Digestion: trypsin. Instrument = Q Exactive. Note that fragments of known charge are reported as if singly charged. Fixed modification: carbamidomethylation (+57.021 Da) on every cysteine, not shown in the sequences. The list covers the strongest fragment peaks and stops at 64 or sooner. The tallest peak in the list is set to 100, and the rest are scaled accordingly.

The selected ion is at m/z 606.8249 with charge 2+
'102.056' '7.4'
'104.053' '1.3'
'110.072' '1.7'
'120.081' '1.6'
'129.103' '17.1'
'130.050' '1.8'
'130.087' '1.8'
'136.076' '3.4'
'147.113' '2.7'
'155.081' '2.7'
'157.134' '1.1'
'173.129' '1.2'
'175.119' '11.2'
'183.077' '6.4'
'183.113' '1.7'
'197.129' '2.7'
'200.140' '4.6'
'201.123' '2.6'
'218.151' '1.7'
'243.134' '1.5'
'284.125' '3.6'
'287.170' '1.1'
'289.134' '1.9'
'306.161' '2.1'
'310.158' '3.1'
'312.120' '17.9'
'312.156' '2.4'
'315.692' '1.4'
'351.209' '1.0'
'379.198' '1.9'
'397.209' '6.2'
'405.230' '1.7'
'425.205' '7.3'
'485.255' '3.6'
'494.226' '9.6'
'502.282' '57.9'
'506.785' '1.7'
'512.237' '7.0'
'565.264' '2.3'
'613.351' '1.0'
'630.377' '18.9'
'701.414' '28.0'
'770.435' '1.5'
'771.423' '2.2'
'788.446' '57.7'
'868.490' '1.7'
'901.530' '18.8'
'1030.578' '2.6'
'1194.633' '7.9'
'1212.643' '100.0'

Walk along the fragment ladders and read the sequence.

The 2+ precursor ion, m/z 606.8249, has neutral mass 1211.635 Da.

y series | from C-terminus | start H2O + H+ (19.018):
y1 175.119: +156.101 = R
y2 306.161: +131.042 = M
y3 405.230: +99.069 = V
y4 502.282: +97.052 = P
y5 630.377: +128.095 = K
y6 701.414: +71.037 = A
y7 788.446: +87.032 = S
y8 901.530: +113.084 = L/I
y9 1030.578: +129.048 = E
MH+ minus the last y ion: 182.06 = unidentified residues

Starting from a proton (1.007), the b series reads from the N-terminus:
b ion 183.077: +182.070 = unidentified residues
b ion 312.120: +129.043 = E
b ion 425.205: +113.085 = L/I
b ion 512.237: +87.032 = S

From these steps alone: [182.070]ELSAKPVMR. L = Leu or Ile.

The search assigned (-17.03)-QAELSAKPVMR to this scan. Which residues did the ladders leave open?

182.070 = (-17.03)-QA (calculated 182.069)
Peptide mass: 1211.633 Da (calculated).

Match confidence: firm
Explained peaks:
| m/z | ion |
|---|---|
| 1212.64 | precursor |
| 502.28 | y(4) |
| 788.45 | y(7) |
| 701.41 | y(6) |
| 630.38 | y(5) |
| 901.53 | y(8) |
| 312.12 | b(3) |
| 175.12 | y(1) |
| 494.23 | b(5)-H2O |
| 102.06 | E immonium |
| 425.21 | b(4) |
| 512.24 | b(5) |
| 183.08 | b(2) |
| 397.21 | a(4) |
| 200.14 | int. AK |
| 284.13 | a(3) |
| 485.26 | y(4)-NH3 |
| 197.13 | int. PV |
| 155.08 | a(2) |
| 201.12 | int. LS |
| 1030.58 | y(9) |
| 565.26 | b(6)-H2O |
| 771.42 | y(7)-NH3 |
| 306.16 | y(2) |
| 289.13 | y(2)-NH3 |
| 183.11 | int. LS-H2O |
| 506.79 | y(9)-H2O²⁺ |
| 405.23 | y(3) |
| 770.44 | y(7)-H2O |
| 243.13 | int. EL |
| 315.69 | y(5)²⁺ |
| 104.05 | M immonium |
| 173.13 | int. LS-CO |
| 287.17 | int. SAK |
| 613.35 | y(5)-NH3 |
| 351.21 | y(6)²⁺ |